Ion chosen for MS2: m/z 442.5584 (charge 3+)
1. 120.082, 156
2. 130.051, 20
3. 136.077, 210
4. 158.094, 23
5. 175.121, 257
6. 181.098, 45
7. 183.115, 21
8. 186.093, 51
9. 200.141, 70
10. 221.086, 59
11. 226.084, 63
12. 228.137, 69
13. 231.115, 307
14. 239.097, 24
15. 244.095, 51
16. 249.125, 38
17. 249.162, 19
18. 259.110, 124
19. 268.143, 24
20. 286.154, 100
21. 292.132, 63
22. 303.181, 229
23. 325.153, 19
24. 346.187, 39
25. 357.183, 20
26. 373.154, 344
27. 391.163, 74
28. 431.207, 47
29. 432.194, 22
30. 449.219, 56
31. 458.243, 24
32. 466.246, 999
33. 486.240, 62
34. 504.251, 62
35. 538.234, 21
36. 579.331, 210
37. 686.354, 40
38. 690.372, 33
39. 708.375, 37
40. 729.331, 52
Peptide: EFNLNELYQR
How sure: almost certain, 99%
Molecular formula: C59H88N16O19
Theoretical neutral mass: 1324.6412 Da
Precursor error: +9.2 ppm
Explained intensity: 81%
Measured neutral mass: 1324.653 Da
Residues whose order the peaks leave open: E1-N3
Annotated peaks: 120.082 = imm. F, 136.077 = imm. Y, 158.094 = y1-NH3+, 175.121 = y1+, 200.141 = NL-CO internal, 226.084 = NE-H2O internal, 228.137 = NL internal, 244.095 = NE internal, 249.125 = a2+, 259.110 = b2-H2O+, 286.154 = y2-NH3+, 292.132 = YQ internal, 303.181 = y2+, 357.183 = LNE internal, 373.154 = b3-H2O+, 391.163 = b3+, 449.219 = y3-NH3+, 466.246 = y3+, 486.240 = b4-H2O+, 504.251 = b4+, 579.331 = y4+, 708.375 = y5+, 729.331 = b6-H2O+

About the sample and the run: Taxon: Homo sapiens. The digest was prepared with trypsin. Fragmentation: HCD.